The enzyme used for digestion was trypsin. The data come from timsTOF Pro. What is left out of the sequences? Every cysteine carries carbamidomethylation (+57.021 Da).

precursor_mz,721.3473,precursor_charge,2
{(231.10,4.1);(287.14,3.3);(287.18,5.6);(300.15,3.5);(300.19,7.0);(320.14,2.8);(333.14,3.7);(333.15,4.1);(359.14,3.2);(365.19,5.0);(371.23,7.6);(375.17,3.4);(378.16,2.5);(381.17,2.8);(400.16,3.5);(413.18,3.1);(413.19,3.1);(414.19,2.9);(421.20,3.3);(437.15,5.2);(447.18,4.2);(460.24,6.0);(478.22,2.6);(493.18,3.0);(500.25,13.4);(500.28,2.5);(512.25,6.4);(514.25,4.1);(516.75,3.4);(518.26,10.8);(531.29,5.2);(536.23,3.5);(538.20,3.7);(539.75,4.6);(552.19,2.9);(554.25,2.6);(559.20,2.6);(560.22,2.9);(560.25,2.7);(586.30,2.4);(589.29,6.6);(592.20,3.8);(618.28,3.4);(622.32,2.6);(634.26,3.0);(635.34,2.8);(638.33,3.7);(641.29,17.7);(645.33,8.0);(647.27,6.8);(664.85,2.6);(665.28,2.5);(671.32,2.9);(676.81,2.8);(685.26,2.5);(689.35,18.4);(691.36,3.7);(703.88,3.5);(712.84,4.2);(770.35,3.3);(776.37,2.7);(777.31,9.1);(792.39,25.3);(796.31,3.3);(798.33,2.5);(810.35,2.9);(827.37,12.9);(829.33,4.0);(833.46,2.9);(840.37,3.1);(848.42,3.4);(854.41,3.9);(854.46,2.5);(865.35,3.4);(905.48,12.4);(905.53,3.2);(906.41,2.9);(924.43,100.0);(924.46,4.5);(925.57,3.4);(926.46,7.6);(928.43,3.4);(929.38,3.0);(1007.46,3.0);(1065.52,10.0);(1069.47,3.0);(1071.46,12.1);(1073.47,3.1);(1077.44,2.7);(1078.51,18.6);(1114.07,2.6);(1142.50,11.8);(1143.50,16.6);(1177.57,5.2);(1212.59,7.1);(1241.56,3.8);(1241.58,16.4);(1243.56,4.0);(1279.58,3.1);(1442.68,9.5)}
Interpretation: TVVAM[+15.9949]PWEFSMK
Estimated confidence: 99%
Other contenders: nothing close
Monoisotopic mass: 1440.6781 Da
Bond coverage: 8 of 11
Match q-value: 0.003
Protein: Vitellogenin 3, phosvitinless (vtg3, A0A673ZBG1)
Location: 874-885
Annotation: 300.19 = b3 | 365.19 = y3 | 371.23 = b4 | 413.18 = internal-PWE | 414.19 = y6^2+ | 500.25 = b5-18 | 512.25 = y4 | 518.26 = b5 | 536.23 = y8^2+ | 560.22 = internal-M[+15.9949]PWE | 560.25 = internal-PWEF | 641.29 = y5 | 689.35 = prec-64^2+ | 712.84 = prec-17^2+ | 810.35 = y6-17 | 827.37 = y6 | 906.41 = y7-18 | 924.43 = y7 | 1007.46 = y8-64 | 1071.46 = y8 | 1078.51 = y9-64 | 1142.50 = y9 | 1143.50 = y9 M+1 | 1177.57 = y10-64 | 1241.58 = y10
Apparently also in the isolation window: TEFCIFNAEVGR (2+), giving 231.10 = b2 | 531.29 = y5 | 645.33 = y6 | 792.39 = y7 | 905.48 = y8 | 1065.52 = y9